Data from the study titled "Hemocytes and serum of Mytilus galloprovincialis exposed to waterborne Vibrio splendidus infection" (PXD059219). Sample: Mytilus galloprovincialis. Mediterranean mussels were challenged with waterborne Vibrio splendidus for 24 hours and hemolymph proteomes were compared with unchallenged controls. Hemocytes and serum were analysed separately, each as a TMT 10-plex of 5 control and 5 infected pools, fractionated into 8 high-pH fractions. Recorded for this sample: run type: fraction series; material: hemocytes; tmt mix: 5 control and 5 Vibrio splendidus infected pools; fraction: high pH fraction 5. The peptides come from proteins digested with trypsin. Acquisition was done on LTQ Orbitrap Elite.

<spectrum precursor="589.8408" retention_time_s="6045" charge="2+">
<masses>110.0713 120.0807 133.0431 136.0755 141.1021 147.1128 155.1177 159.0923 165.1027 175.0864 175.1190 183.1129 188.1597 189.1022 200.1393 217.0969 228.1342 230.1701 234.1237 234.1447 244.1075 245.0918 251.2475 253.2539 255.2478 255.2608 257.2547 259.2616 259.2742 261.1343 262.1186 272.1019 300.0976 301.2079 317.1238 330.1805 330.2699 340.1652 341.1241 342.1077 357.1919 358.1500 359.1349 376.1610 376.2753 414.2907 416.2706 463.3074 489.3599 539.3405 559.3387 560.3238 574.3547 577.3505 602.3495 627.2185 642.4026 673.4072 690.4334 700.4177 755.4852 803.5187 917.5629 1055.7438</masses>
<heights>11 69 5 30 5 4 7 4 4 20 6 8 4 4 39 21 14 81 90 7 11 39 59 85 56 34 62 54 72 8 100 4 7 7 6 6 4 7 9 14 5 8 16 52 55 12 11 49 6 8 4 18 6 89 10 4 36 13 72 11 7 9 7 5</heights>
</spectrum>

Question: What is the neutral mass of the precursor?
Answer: 1177.667 Da = 2 × (m/z − 1.00728).

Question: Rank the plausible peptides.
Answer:
1. NFNILNSK[TMT6plex], probability 0.99

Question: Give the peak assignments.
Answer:
| m/z | ion |
|---|---|
| 120.0807 | immonium F |
| 200.1393 | int NI-CO |
| 228.1342 | int NI |
| 230.1701 | intact tag |
| 234.1237 | a2 |
| 244.1075 | b2-H2O |
| 245.0918 | b2-NH3 |
| 262.1186 | b2 |
| 358.1500 | b3-H2O |
| 359.1349 | b3-NH3 |
| 376.1610 | b3 |
| 376.2753 | y1 |
| 463.3074 | y2 |
| 559.3387 | y3-H2O |
| 560.3238 | y3-NH3 |
| 577.3505 | y3 |
| 673.4072 | y4-NH3 |
| 690.4334 | y4 |
| 803.5187 | y5 |
| 917.5629 | y6 |

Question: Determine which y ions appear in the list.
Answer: y1, y2, y3, y4, y5 and y6.